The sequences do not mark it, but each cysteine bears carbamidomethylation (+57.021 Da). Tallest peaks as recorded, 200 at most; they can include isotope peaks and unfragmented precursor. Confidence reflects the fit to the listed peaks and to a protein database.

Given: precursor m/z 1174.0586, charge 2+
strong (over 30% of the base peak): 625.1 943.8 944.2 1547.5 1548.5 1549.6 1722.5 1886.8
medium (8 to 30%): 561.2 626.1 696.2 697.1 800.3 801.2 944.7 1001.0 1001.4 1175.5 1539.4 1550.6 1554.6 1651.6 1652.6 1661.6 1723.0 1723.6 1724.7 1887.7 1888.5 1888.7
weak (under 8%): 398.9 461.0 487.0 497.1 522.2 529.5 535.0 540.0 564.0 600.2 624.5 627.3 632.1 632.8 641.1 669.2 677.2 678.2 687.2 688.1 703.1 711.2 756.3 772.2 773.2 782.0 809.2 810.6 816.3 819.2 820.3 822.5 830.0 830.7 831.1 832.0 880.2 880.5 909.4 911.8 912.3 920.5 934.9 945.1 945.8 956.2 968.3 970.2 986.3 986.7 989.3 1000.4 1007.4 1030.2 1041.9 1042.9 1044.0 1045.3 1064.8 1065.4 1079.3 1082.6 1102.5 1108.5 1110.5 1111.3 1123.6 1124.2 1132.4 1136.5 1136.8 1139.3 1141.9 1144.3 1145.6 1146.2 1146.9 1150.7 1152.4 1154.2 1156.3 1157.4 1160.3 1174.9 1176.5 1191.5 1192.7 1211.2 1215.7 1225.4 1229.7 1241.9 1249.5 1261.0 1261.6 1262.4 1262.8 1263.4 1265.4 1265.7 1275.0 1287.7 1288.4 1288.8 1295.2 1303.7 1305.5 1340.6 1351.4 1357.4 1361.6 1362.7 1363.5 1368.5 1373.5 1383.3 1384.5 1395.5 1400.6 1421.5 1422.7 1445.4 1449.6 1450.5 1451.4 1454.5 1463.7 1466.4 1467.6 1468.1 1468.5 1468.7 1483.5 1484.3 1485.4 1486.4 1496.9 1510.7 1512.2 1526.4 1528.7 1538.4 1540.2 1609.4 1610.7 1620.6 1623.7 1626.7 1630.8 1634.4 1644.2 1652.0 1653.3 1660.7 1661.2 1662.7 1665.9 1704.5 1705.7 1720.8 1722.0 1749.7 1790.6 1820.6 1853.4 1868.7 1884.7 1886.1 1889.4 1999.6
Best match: AFELPELPYDYEALAPFM[Oxidation]SK
Probability: 0.99
Mods: oxidation on M18
Formula: C111H159N21O33S
Precursor mass error: -4.4 ppm
Backbone bonds with an ion: 8 of 19
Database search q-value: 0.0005
Identified fragments:
y5 625.1
y5+i 626.1
b6-H2O 669.2
b6 687.2
b6+i 688.1
y6 696.2
y6+i 697.1
b7 800.3
b7+i 801.2
y7 809.2
y8 880.2
y16^2 943.8
y17^2 1001.0
b10-H2O 1157.4
b12-H2O 1449.6
y13 1547.5
y13+i 1548.5
b14 1651.6
b15 1722.5
y16-H2O 1868.7
y16 1886.8
y16+i 1887.7

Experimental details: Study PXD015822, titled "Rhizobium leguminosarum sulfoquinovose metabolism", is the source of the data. The biological source of the sample is Rhizobium cf. leguminosarum. Sample details: material: whole cell lysate; treatment: sulfoquinovose. Protease: trypsin. For these measurements the instrument was LTQ Orbitrap Elite and fragmentation was done by CID. Fragment m/z values are accurate only to about 0.5.